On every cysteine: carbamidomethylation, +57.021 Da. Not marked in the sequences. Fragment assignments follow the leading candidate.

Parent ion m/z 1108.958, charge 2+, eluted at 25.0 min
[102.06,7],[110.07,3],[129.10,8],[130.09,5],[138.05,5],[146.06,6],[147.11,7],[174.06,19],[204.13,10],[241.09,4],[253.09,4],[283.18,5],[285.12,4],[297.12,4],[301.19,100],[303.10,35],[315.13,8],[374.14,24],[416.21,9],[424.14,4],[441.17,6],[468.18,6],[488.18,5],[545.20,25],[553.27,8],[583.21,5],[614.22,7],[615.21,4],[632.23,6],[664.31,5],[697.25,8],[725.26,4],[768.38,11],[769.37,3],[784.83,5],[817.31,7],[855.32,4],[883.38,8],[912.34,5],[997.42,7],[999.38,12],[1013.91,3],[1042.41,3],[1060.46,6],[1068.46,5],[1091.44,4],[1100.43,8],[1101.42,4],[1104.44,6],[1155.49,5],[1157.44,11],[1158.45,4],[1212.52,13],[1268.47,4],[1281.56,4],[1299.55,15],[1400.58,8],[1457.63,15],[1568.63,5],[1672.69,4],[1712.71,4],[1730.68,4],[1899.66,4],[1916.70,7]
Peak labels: 147.11 (y1); 204.13 (y2); 301.19 (y3); 416.21 (y4); 553.27 (y5); 768.38 (y7); 883.38 (y8); 997.42 (y9); 1068.46 (y10); 1155.49 (y11); 1212.52 (y12); 1299.55 (y13); 1400.58 (y14); 1457.63 (y15); 1672.69 (y17); 174.06 (b1); 303.10 (b2); 374.14 (b3); 488.18 (b4); 545.20 (b5); 632.23 (b6); 817.31 (b8); 1916.70 (b19); 129.10 (y1-H2O); 130.09 (y1-NH3); 283.18 (y3-H2O); 664.31 (y6-NH3); 1281.56 (y13-H2O); 1568.63 (y16-NH3); 784.83 (y16-NH3²⁺); 1712.71 (y18-NH3); 1013.91 (y21-NH3²⁺); 614.22 (b6-H2O); 615.21 (b6-NH3); 146.06 (a1); 1100.43 (precursor-NH3²⁺); 253.09 (int HD); 297.12 (int EAN-H2O); 315.13 (int EAN); 468.18 (int DSQH); 102.06 (imm E); 110.07 (imm H)
Hits:
* [+42.0106]-MEANGSQGTSGSANDSQHDPGK [very high]
Mods: acetylation on the N-terminus; Calculated mass: 2215.9036 Da; Bonds covered: 20 of 21; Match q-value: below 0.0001; Protein's organism: Homo sapiens; Observed mass: 2215.901 Da; Order not shown by the fragments: S16-Q17

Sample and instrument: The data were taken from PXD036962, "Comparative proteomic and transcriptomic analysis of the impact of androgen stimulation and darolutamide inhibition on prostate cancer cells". The sample originates from Homo sapiens. VCaP cells lysed in 5% SDS, trypsin digestion (S-trap), high-pH reverse phase fractionation into 6 fractions, 2 h nanoLC-MS/MS on Q Exactive Plus, label-free quantification with MaxQuant. The proteins underwent trypsin digestion. MS instrument: Q Exactive Plus | fragmentation: HCD.